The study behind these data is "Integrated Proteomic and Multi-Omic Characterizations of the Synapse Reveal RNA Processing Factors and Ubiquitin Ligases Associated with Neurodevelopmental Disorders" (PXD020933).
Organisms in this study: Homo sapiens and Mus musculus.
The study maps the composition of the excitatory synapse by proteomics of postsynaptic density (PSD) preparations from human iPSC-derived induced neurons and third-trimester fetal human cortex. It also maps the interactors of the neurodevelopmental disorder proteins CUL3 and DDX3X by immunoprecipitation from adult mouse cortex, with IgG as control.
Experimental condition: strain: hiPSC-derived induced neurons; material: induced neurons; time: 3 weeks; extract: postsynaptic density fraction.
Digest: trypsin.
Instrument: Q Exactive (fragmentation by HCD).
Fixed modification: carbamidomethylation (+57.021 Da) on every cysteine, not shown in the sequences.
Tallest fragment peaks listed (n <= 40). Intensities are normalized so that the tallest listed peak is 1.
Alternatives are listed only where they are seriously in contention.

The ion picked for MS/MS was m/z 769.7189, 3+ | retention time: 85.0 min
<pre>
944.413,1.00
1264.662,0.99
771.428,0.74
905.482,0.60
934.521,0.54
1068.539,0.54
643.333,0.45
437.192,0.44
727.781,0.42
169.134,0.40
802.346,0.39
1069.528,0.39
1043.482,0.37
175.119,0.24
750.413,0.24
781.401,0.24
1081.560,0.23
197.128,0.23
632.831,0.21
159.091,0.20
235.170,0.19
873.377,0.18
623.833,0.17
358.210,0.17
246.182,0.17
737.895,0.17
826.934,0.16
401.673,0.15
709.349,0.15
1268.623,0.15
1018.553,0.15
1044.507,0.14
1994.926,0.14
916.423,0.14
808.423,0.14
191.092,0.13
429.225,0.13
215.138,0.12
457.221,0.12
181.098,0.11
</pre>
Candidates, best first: {"VPM(ox)GSGQEAAVPVTWTEIFSGK": 0.90}
Chemical formula: C103H159N25O33S | Mass error: +4.2 ppm | Share of listed intensity explained: 43% | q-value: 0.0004 | From protein: Tyrosine-protein phosphatase non-receptor type 23 (PTPN23, Q9H3S7) | Location: 82-103 | Stretches of unproven order: V1-P2, M3-E8, P12-V13, T14-W15, T16-K22
Annotated peaks: 159.091 = imm W | 169.134 = a2 | 197.128 = b2 | 623.833 = y11-H2O^2+ | 632.831 = y11^2+ | 781.401 = y7 | 802.346 = b8 | 873.377 = b9 | 916.423 = a10 | 944.413 = b10 | 1043.482 = b11 | 1068.539 = y9 | 1264.662 = y11